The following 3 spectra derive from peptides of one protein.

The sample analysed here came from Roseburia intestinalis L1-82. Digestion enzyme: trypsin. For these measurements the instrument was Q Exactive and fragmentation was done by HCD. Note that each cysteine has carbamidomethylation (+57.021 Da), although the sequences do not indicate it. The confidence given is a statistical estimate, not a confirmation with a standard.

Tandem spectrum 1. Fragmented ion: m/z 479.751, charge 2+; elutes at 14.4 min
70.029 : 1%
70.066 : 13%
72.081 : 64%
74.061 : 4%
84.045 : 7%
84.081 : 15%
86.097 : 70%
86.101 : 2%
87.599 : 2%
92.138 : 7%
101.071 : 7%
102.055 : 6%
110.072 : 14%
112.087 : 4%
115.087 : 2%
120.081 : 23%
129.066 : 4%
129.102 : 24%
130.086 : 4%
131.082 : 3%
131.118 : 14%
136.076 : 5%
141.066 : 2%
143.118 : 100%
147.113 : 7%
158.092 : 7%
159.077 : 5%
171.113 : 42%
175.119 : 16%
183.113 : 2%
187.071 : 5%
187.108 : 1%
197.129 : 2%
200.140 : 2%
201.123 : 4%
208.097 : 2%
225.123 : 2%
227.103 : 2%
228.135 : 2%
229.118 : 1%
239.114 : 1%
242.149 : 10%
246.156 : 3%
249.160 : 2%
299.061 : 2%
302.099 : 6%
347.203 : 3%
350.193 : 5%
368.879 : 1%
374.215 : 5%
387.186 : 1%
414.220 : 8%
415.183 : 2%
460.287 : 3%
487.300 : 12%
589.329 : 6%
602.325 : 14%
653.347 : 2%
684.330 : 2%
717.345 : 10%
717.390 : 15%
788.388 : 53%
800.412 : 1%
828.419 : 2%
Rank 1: AVADDIQAR
Certainty: 99%
Next best: -
Annotated peaks: 143.118 = a2; 86.097 = immonium L/I; 72.081 = immonium V; 788.388 = y7; 171.113 = b2; 175.119 = y1; 602.325 = y5; 487.300 = y4; 242.149 = b3; 717.345 = y6; 158.092 = y1-17; 84.045 = immonium Q-17; 101.071 = immonium Q; 302.099 = int ADD; 374.215 = y3; 159.077 = int AD-28; 187.071 = int AD; 201.123 = int DI-28; 112.087 = immonium R-17; 246.156 = y2; 415.183 = int ADDI; 229.118 = int DI

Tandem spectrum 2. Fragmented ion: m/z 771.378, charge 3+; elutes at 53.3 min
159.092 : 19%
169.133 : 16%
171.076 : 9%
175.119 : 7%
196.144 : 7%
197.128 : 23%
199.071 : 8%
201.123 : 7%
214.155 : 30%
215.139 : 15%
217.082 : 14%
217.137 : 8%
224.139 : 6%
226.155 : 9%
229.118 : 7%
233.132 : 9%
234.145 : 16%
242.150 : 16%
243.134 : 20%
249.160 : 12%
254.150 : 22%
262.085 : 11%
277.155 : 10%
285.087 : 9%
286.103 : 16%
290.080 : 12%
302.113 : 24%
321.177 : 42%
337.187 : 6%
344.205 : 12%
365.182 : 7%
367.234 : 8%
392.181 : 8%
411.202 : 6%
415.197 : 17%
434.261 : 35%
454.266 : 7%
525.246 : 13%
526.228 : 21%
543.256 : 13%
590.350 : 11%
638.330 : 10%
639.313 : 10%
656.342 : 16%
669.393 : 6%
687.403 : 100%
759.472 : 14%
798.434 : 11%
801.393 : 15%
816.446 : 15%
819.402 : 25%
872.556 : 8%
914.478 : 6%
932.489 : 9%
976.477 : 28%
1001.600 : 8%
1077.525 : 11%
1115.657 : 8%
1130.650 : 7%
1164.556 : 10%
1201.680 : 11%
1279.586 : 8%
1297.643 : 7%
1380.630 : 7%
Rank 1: QIWDLYITDSTCEPGVLSSK
Certainty: 99%
Next best: -
Annotated peaks: 687.403 = y7; 321.177 = y3; 434.261 = y4; 214.155 = a2; 976.477 = y9; 819.402 = b6; 302.113 = int WD; 197.128 = int IT-18; 254.150 = int PGV; 526.228 = b4-17; 159.092 = immonium W; 415.197 = int IWD; 234.145 = y2; 242.150 = b2; 656.342 = b5; 801.393 = b6-18; 215.139 = int IT; 816.446 = y8; 217.082 = int TD; 525.246 = b4-18; 543.256 = b4; 290.080 = int CE; 344.205 = y7(2+); 249.160 = int LY-28; 798.434 = y8-18; 590.350 = y6; 262.085 = int TC; 1077.525 = y10; 639.313 = b5-17; 638.330 = b5-18; 277.155 = int LY; 1164.556 = y11; 932.489 = b7; 367.234 = int PGVL; 392.181 = int DLY; 1279.586 = y12; 199.071 = int TD-18; 201.123 = int LS; 454.266 = int PGVLS; 229.118 = int DL; 1380.630 = y13; 669.393 = y7-18; 914.478 = b7-18; 224.139 = b2-18; 411.202 = b3-17

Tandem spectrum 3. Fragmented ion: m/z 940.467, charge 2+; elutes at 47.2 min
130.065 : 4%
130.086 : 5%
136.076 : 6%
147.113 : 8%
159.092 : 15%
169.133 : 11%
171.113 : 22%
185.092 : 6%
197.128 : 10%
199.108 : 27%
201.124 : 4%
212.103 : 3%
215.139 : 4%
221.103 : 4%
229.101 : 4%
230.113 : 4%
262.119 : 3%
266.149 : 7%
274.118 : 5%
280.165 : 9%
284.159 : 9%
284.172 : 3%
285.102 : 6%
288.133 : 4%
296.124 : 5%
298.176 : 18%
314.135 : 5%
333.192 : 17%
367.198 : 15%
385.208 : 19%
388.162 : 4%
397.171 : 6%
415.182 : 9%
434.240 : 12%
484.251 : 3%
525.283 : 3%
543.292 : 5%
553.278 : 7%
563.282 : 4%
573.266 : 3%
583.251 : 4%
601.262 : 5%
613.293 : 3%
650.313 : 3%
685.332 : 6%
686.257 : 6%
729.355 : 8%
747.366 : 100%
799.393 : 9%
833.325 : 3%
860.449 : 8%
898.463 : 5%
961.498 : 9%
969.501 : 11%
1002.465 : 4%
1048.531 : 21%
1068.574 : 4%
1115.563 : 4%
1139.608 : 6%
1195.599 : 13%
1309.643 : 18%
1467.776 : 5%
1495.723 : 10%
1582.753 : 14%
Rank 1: TPVSWNFSTIPSETWK
Certainty: 99%
Next best: -
Annotated peaks: 747.366 = y6; 199.108 = b2; 171.113 = a2; 1048.531 = y9; 385.208 = b4; 1309.643 = y11; 298.176 = b3; 333.192 = y2; 367.198 = b4-18; 159.092 = immonium W; 1582.753 = y13; 1195.599 = y10; 434.240 = y3; 169.133 = int PV-28; 1495.723 = y12; 197.128 = int PV; 284.159 = int PVS; 961.498 = y8; 280.165 = b3-18; 415.182 = int PSET; 729.355 = y6-18; 147.113 = y1; 860.449 = y7; 266.149 = int PVS-18; 553.278 = b5-18; 185.092 = int PS; 685.332 = b6; 274.118 = int SW; 296.124 = int PSE-18; 314.135 = int PSE; 130.086 = y1-17; 601.262 = int PSETW; 215.139 = int TI; 1002.465 = b9-18; 388.162 = int SWN; 288.133 = int TW; 563.282 = y4; 650.313 = y5; 262.119 = int NF

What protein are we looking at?
ABC transporter, solute-binding protein (RIL182_01586, C7G847).

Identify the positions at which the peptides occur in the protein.
AVADDIQAR (211-219), QIWDLYITDSTCEPGVLSSK (282-301), TPVSWNFSTIPSETWK (434-449).

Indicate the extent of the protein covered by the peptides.
45 of 487 residues (9%).